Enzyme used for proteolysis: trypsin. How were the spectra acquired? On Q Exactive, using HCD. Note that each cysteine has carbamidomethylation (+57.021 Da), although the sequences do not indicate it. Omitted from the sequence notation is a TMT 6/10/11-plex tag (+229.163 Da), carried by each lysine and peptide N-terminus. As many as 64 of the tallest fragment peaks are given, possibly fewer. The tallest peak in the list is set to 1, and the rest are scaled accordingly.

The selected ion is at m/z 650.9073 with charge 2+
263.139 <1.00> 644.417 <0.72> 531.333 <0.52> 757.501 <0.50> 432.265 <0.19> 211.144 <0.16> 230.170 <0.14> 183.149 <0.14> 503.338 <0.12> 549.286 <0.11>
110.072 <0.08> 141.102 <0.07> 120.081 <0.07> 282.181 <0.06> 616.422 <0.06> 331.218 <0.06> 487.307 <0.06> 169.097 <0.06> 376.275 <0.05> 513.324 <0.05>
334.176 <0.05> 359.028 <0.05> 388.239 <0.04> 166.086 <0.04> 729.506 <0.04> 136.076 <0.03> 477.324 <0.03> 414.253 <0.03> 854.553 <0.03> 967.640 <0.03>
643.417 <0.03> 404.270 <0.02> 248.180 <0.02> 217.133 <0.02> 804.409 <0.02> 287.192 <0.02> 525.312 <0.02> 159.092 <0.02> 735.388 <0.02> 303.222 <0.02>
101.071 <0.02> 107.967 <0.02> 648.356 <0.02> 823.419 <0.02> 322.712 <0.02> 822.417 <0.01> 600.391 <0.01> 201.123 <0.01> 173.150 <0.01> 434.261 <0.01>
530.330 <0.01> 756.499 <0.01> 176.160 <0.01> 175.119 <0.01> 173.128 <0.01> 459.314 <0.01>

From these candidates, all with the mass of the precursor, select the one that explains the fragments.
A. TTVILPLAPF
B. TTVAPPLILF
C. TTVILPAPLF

A, sequence TTVILPLAPF. Matched b and y ions stand at 10 for A, 4 for B and 7 for C.

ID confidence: 99%
Annotation:
y1	166.086
y2	263.139
y3	334.176
b1	331.218
b2	432.265
b3	531.333
b4	644.417
b5	757.501
b6	854.553
b7	967.640
b2-18	414.253
b3-18	513.324
a1	303.222
a2	404.270
a3	503.338
a4	616.422
a5	729.506
int(AP-28)	141.102
int(AP)	169.097
int(TV-28)	173.128
int(LP-28)	183.149
int(TV)	201.123
int(LP)	211.144
int(PLA)	282.181
immonium F	120.081
whole tag	230.170